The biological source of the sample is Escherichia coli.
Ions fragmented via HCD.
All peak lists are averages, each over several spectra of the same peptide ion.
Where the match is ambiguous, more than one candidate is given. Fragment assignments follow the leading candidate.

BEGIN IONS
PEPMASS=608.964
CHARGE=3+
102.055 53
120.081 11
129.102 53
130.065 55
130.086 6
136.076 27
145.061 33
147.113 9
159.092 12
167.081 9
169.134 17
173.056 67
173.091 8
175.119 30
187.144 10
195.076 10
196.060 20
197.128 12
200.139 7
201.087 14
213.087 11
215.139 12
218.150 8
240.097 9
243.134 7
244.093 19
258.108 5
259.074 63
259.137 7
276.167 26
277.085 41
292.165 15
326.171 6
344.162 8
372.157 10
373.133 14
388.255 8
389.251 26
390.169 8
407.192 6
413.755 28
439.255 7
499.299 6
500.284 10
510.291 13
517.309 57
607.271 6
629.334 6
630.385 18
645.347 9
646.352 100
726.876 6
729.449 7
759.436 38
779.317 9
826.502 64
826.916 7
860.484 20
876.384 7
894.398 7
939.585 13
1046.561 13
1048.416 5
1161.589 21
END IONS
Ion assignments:
175.119 → y1 +R
276.167 → y2 +T
389.251 → y3 +I
517.309 → y4 +Q
646.352 → y5 +E
759.436 → y6 +I
860.484 → y7 +T
1046.561 → y8 +W
1161.589 → y9 +D
645.347 → y10²⁺ +K
726.876 → y11²⁺ +Y
826.916 → y13²⁺ +AE
173.056 → b1 +(+43.01)-E
244.093 → b2 +A
373.133 → b3 +E
779.317 → b6 +YKD
259.137 → y2-NH3
499.299 → y4-H2O
500.284 → y4-NH3
145.061 → a1
173.091 → int AE-CO
187.144 → int TI-CO
197.128 → int TI-H2O
201.087 → int AE
215.139 → int TI
240.097 → int EQ-H2O
243.134 → int IE
258.108 → int EQ
292.165 → int YK
407.192 → int YKD
102.055 → imm E
136.076 → imm Y
159.092 → imm W
Possible sequences:
1) (+43.01)-EAEYKDWTIEQITR 0.99
PTMs: carbamylation on the N-terminus; Theoretical neutral mass: 1823.8690 Da; Matched intensity: 57%; Source protein: Tryptophanase (tnaA, P0A853)